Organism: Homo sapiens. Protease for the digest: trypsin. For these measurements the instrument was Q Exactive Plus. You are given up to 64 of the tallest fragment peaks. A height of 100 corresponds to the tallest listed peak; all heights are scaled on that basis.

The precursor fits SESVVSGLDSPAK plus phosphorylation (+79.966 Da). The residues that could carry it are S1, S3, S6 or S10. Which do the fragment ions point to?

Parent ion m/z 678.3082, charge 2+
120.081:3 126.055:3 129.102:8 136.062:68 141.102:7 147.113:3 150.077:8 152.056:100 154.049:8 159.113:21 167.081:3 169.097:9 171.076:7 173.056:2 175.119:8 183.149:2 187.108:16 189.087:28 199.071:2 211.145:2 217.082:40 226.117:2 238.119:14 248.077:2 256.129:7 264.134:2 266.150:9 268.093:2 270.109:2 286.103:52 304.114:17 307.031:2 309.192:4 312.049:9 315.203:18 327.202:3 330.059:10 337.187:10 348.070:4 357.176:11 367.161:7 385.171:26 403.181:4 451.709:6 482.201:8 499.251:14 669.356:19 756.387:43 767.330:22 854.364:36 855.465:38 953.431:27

y4 at 482.201 and y7 at 767.330 can be explained by S10 but not by S6. Looking at y7 at 767.330, y8 at 854.364 and y9 at 953.431, the match is with S10, not with S3. A fit to b2 at 217.082, y8 at 854.364 and y9 at 953.431 is obtained with S10 and not with S1. The modification is on S10: SESVVSGLDS[+79.9663]PAK.

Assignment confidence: 99%
Peak assignments: 129.102 = y1-H2O | 141.102 = internal-PA-CO | 147.113 = y1 | 159.113 = internal-SV-CO | 169.097 = internal-PA | 187.108 = internal-SV | 189.087 = a2 | 199.071 = b2-H2O | 217.082 = b2 | 286.103 = b3-H2O | 304.114 = b3 | 315.203 = y3 | 385.171 = b4-H2O | 403.181 = b4 | 482.201 = y4 | 499.251 = y5-H3PO4 | 669.356 = y7-H3PO4 | 756.387 = y8-H3PO4 | 767.330 = y7 | 854.364 = y8 | 953.431 = y9